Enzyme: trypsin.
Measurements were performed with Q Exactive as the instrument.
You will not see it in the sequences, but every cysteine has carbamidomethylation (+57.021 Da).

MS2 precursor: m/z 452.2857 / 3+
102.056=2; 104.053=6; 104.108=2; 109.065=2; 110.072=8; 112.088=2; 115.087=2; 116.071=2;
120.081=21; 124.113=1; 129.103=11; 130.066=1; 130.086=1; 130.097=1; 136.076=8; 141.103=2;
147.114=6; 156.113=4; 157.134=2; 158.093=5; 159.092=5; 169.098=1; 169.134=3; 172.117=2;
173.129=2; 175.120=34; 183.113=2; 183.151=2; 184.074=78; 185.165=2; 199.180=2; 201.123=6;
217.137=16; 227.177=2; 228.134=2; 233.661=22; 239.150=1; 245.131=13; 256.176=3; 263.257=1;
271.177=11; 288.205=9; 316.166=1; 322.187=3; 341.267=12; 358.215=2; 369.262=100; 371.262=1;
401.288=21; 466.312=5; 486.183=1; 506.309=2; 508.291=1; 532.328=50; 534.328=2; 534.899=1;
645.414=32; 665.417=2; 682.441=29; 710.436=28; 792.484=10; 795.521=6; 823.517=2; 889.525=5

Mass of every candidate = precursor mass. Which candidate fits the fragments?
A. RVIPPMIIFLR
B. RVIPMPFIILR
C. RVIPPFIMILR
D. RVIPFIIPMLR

Result: C, RVIPPFIMILR. The matched b and y ions number 9 for A, 9 for B, 14 for C and 8 for D.

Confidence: high, 99%
Annotation:
- 175.120: y1
- 288.205: y2
- 401.288: y3
- 532.328: y4
- 645.414: y5
- 792.484: y6
- 889.525: y7
- 256.176: b2
- 369.262: b3
- 466.312: b4
- 233.661: b4++
- 710.436: b6
- 823.517: b7
- 534.328: b9++
- 158.093: y1-NH3
- 271.177: y2-NH3
- 239.150: b2-NH3
- 120.081: b2-NH3++
- 341.267: a3
- 682.441: a6
- 795.521: a7
- 199.180: int. IL-CO
- 227.177: int. IL
- 245.131: int. PF
- 358.215: int. PFI
- 104.053: immonium M
- 112.088: immonium R-NH3